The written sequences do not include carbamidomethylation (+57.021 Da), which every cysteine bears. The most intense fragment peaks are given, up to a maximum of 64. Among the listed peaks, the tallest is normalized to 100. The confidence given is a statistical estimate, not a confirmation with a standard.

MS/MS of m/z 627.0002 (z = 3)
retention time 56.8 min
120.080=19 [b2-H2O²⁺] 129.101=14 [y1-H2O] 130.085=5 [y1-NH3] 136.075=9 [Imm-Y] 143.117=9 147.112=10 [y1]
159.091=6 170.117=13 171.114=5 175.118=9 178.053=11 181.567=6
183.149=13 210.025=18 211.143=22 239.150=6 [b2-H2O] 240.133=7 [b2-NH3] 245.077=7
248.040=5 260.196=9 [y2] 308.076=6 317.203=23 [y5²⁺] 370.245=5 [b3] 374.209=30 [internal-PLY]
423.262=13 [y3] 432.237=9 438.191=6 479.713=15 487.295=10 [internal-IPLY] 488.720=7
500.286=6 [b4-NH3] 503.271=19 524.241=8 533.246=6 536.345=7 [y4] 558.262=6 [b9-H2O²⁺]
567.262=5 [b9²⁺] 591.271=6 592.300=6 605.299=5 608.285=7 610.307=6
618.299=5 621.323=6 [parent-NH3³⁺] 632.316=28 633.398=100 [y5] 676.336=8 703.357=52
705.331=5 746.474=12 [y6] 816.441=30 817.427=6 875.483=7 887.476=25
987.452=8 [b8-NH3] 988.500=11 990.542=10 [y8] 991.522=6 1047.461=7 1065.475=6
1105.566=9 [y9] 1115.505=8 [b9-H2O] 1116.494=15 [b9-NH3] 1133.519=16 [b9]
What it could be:
1) QKLFQEDDEIPLYLK (prob. 99%)
Modified residues: none
Molecular formula: C87H135N19O27
Theoretical neutral mass: 1877.9775 Da
Precursor error: +0.7 ppm
Matched intensity: 46%
Cleavages seen: 9 of 14
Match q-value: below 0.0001
Protein match: Cytochrome c oxidase subunit 7A2, mitochondrial (COX7A2, P14406)
Position in protein: 32-46
Measured neutral mass: 1877.979 Da
Stretches of unproven order: Q1-L3, F4-E6, D8-E9
Probably mixed in: AVCM(ox)LSNTTAIAEAWAR, charge 3, m/z 627.64; its peaks: 171.114 (b2); 175.118 (y1); 432.237 (y3); 503.271 (y4); 632.316 (y5); 703.357 (y6); 816.441 (y7); 887.476 (y8); 1065.475 (b10)

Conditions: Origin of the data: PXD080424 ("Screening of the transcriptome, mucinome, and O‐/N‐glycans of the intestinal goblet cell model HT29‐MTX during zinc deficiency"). Derived from Homo sapiens. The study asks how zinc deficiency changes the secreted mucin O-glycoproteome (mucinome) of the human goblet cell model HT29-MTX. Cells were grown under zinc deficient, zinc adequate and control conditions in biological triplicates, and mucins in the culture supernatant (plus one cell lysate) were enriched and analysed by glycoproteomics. Protein digestion was performed with trypsin. Run on Orbitrap Eclipse, fragmented with HCD.